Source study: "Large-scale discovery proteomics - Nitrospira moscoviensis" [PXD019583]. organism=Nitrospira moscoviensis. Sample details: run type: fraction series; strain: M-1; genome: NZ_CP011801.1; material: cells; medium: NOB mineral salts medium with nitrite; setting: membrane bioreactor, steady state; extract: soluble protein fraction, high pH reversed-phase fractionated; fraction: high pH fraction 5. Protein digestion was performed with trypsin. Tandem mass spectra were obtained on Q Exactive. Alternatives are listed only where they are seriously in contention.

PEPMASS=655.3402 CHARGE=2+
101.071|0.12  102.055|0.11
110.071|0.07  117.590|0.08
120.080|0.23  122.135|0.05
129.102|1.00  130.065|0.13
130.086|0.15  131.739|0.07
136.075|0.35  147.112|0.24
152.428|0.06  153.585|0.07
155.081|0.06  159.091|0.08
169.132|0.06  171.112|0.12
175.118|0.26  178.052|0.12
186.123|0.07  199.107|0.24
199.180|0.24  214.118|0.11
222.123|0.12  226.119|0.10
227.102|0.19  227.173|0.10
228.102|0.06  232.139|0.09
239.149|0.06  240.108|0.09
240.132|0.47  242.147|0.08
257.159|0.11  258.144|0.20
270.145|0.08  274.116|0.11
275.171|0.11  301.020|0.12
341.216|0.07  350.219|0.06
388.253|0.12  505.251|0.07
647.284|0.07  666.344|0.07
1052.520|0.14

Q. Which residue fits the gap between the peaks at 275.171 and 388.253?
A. gap=113.082; residue=leucine or isoleucine (L/I); residue mass=113.084

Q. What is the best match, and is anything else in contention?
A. EKSWIDYIQK (prob. 99%)

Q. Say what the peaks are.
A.
mz,ion
129.10,y1-18
240.13,b2-18
136.08,Y immonium
147.11,y1
258.14,b2
130.09,y1-17
388.25,y3
101.07,Q immonium
257.16,y2-18
275.17,y2
102.06,a1
159.09,W immonium
666.34,y5

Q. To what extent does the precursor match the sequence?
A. The m/z calculates to 655.3430, so the error is -4.2 ppm.